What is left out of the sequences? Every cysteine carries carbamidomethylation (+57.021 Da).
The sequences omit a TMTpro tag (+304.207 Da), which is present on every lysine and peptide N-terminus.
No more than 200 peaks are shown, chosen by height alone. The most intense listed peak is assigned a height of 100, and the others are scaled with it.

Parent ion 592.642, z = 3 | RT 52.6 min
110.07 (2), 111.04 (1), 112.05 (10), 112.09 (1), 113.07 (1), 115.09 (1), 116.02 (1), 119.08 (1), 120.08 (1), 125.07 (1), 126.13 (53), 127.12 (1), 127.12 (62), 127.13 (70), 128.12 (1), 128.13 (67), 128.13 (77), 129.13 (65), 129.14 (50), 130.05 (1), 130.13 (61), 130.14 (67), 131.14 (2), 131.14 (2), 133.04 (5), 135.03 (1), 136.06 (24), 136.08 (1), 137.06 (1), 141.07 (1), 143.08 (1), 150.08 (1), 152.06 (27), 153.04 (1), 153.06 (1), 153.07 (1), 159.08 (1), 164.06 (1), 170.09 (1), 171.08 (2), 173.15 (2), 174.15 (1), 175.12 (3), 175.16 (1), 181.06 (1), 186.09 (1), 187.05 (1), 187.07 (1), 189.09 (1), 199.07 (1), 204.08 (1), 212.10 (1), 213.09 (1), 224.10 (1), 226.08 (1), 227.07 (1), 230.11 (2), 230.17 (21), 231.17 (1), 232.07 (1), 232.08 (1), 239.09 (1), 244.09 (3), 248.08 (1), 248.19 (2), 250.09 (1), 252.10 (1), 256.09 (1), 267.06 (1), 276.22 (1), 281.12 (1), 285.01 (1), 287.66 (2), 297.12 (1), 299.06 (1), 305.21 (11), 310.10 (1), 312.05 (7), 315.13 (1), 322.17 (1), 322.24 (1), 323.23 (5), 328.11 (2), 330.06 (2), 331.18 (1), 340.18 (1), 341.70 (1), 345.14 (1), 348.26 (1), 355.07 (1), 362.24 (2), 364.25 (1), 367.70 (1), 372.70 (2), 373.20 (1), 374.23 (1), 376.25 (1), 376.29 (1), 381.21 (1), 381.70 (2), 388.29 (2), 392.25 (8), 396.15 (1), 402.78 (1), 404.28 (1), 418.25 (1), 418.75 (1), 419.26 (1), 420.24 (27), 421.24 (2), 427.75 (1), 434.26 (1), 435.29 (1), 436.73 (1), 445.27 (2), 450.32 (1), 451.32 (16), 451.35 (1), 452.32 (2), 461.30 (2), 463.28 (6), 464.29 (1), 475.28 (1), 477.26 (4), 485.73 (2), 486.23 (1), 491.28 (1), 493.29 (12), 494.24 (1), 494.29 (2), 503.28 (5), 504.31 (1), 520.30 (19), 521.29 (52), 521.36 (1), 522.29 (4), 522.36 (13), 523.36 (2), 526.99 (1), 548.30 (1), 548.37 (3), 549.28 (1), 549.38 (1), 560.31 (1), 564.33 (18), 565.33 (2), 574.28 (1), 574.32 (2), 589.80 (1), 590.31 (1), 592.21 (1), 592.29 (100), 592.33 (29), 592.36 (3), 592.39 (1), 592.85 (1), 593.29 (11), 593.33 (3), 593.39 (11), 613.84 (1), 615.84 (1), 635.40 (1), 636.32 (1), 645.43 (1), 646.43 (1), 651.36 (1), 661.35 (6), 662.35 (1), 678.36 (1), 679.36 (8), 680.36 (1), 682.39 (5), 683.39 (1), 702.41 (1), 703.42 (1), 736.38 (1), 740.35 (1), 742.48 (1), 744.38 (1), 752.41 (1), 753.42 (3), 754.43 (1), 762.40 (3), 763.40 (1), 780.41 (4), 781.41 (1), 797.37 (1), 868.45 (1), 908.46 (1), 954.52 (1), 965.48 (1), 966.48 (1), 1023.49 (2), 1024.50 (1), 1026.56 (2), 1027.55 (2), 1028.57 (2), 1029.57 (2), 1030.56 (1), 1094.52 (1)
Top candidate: GTESTQDACAK [0.99]
Chemical formula: C60[13C]14H124N16[15N]4O27S | Calculated mass: 1774.9017 Da | Cleavages seen: 9 of 10 | Neutral mass: 1774.904 Da | Order not shown by the fragments: E3-S4
Matched peaks: 126.13 reporter ion, 127.12 reporter ion, 127.13 reporter ion, 128.13 reporter ion, 128.13 reporter ion, 129.13 reporter ion, 129.14 reporter ion, 130.13 reporter ion, 130.14 reporter ion, 131.14 reporter ion, 131.14 reporter ion, 133.04 immonium C(cam), 305.21 whole tag, 315.13 QDA internal, 341.70 y3 2+, 345.14 TQD internal, 362.24 b1, 435.29 a2, 445.27 b2-H2O, 451.32 y1, 452.32 y1 isotope, 463.28 b2, 464.29 b2 isotope, 522.36 y2, 523.36 y2 isotope, 549.28 y7 2+, 564.33 a3, 565.33 a3 isotope, 574.32 b3-H2O, 651.36 a4, 661.35 b4-H2O, 662.35 b4-H2O isotope, 679.36 b4, 680.36 b4 isotope, 682.39 y3, 683.39 y3 isotope, 752.41 a5, 753.42 y4, 754.43 y4 isotope, 762.40 b5-H2O, 763.40 b5-H2O isotope, 780.41 b5, 781.41 b5 isotope, 868.45 y5, 908.46 b6, 1023.49 b7, 1024.50 b7 isotope, 1094.52 b8

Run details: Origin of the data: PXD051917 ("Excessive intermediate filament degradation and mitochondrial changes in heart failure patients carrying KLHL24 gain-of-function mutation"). organism=Homo sapiens. Protein cleavage by trypsin. Recorded with HCD fragmentation (instrument: Orbitrap Exploris 480).